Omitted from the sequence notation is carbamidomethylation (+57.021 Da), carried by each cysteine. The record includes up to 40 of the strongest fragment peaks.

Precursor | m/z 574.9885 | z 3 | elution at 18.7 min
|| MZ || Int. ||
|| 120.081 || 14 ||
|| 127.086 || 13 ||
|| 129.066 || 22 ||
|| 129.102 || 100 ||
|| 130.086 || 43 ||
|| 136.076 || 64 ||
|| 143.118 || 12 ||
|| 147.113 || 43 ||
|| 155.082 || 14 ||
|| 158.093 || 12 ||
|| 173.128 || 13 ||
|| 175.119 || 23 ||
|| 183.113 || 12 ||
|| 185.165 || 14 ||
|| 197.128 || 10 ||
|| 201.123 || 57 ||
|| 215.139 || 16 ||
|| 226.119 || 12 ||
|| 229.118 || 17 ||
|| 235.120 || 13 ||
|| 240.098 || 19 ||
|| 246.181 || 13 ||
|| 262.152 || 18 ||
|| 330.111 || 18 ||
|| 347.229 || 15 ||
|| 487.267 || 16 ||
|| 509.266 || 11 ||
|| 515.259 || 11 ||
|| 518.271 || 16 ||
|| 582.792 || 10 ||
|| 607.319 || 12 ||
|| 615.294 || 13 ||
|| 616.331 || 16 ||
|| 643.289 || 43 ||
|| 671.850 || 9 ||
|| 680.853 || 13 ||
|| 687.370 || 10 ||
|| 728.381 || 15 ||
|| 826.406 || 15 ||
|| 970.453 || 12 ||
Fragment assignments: 129.102 = y1-H2O, 201.123 = a2, 130.086 = y1-NH3, 147.113 = y1, 229.118 = b2, 347.229 = y3, 246.181 = y2
Ranked matches:
* VEQLRPGTSGHTLTVK, probability 0.90
Molecular formula: C74H127N23O24; Precursor error: +0.7 ppm; Matched intensity: 35%; Cleavages seen: 4 of 15; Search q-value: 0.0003

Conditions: Enzymatic digestion was performed using trypsin. Peptides were fragmented with HCD.